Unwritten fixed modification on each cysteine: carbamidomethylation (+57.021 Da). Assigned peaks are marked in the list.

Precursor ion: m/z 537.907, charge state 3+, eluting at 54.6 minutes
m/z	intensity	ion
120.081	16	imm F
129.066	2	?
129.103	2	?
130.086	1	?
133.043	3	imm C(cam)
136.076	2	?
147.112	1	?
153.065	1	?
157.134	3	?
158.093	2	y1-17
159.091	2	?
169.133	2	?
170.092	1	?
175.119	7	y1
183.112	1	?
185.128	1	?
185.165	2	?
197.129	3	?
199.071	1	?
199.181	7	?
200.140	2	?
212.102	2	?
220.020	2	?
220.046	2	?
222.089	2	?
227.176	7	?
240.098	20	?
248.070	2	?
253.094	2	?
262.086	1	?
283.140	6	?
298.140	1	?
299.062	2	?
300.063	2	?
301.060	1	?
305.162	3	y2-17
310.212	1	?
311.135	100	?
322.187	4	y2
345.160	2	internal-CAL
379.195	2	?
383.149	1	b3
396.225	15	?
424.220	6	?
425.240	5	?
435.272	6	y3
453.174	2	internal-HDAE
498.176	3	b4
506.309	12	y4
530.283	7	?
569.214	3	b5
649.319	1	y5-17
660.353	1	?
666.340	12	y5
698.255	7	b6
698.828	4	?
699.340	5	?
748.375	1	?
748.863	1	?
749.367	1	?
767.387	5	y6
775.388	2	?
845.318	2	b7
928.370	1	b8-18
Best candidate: NMHDAEFTCALFR
Assignment confidence: 0.99
Modifications: only the fixed ones; Chemical formula: C69H102N20O21S2; Monoisotopic mass: 1610.6970 Da; Backbone bonds with an ion: 10 of 12

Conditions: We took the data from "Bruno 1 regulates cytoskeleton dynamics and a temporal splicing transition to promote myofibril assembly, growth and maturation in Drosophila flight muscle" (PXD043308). The sample was obtained from Drosophila melanogaster. Conditions of this sample: material: flight muscle. The digest was prepared with trypsin. MS instrument: Q Exactive HF | fragmentation: HCD.